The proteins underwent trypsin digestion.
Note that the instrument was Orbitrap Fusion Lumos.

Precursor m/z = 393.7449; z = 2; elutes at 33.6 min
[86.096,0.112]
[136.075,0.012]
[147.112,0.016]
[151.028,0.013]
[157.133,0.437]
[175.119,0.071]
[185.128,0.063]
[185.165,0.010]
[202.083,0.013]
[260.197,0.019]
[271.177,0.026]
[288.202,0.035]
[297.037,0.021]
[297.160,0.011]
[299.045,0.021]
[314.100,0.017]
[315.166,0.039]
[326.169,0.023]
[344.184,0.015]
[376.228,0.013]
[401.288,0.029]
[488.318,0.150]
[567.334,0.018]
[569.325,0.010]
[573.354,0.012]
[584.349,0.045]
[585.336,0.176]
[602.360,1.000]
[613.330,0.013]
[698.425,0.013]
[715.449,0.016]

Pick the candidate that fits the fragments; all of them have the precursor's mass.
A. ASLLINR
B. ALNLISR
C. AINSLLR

C. Matching the b and y ions to the spectrum gives 2 for A, 5 for B and 7 for C.

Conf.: 99%
Annotated peaks: immonium L/I (86.096), a2 (157.133), y1 (175.119), b2 (185.128), int(NS) (202.083), a3 (271.177), y2 (288.202), int(INS) (315.166), y3 (401.288), y4 (488.318), y5-H2O (584.349), y5-NH3 (585.336), y5 (602.360), y6 (715.449)